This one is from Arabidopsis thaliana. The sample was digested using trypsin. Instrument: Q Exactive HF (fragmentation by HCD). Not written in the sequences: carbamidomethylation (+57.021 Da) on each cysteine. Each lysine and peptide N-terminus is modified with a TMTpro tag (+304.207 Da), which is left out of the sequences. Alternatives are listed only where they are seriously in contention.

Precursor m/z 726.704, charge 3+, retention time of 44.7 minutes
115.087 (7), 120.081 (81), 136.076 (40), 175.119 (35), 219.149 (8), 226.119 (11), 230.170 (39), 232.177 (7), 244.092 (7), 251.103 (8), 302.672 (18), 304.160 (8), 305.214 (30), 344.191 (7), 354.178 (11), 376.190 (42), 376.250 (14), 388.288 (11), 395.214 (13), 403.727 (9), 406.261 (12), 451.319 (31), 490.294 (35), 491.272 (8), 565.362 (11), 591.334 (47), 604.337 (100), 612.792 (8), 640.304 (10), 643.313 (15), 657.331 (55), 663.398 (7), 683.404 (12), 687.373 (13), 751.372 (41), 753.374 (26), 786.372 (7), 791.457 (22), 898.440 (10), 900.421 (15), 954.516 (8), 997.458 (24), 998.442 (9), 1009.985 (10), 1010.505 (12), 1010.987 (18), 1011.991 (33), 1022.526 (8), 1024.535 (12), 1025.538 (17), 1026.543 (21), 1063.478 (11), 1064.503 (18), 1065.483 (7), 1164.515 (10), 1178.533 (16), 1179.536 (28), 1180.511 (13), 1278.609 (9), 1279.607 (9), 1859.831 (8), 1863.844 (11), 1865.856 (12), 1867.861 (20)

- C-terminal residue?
  Lysine, symbol K.

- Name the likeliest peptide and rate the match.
  GEFDEDARYPENK
ID confidence: high

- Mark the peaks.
  y1 at 451.319, y2 at 565.362, y4 at 791.457, y5 at 954.516, y7^2 at 591.334, b2 at 491.272, b4 at 753.374, b8^2 at 612.792, y12-NH3^2 at 900.421, imm. F at 120.081, imm. Y at 136.076, intact tag at 305.214

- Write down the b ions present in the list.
  b2, b4 and b8.